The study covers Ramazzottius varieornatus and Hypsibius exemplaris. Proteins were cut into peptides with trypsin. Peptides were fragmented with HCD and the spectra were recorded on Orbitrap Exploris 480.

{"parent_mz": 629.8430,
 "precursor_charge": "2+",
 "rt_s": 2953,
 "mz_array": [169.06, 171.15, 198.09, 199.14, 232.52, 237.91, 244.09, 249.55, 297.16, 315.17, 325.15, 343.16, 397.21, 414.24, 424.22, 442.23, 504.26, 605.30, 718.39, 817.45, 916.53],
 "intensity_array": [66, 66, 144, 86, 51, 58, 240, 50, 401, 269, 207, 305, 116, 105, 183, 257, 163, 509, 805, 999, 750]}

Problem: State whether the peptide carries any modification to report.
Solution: Negative.

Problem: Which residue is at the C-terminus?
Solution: Arginine (R)

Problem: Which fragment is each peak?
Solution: 169.06 -> b2-H2O, 171.15 -> internal VV-CO, 199.14 -> internal VV, 244.09 -> b3, 315.17 -> a4, 325.15 -> b4-H2O, 343.16 -> b4, 414.24 -> a5, 424.22 -> b5-H2O, 442.23 -> b5, 504.26 -> y4, 605.30 -> y5, 718.39 -> y6, 817.45 -> y7, 916.53 -> y8

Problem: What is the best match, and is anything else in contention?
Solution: EGGVVVITTNNR
Confidence: 0.99

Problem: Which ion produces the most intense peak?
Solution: You are looking at y7 at m/z 817.45, which corresponds to the last 7 residues (VITTNNR), charge 1+.